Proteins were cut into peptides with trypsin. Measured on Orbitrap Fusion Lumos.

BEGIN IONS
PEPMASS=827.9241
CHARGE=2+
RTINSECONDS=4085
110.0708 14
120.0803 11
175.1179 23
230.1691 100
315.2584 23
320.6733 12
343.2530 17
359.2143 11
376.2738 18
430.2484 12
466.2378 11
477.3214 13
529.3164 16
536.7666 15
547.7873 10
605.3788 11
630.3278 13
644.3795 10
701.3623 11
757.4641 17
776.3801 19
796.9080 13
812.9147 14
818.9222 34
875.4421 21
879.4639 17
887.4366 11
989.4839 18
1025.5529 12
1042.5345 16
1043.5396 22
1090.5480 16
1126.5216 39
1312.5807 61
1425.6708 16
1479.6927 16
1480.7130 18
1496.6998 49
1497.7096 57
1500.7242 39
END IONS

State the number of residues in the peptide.
It has 13 residues.

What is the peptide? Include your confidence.
1. [+229.1629]-LGESC[+57.0215]VNTVGSFR (confidence 99%)

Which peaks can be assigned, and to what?
120.08 (Imm-F), 175.12 (y1), 230.17 (tag ion), 315.26 (a1), 343.25 (b1), 466.24 (y4), 529.32 (b3), 776.38 (b5), 818.92 (precursor-H2O²⁺), 875.44 (b6), 879.46 (y8), 989.48 (b7), 1090.55 (b8), 1126.52 (y10), 1312.58 (y12), 1480.71 (b12)

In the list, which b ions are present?
b1, b3, b5, b6, b7, b8 and b12.

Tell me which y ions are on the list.
y1, y4, y8, y10 and y12.

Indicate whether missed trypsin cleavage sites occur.
Count: 0.

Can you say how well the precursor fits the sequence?
With a calculated m/z of 827.9246, the error comes to -0.7 ppm.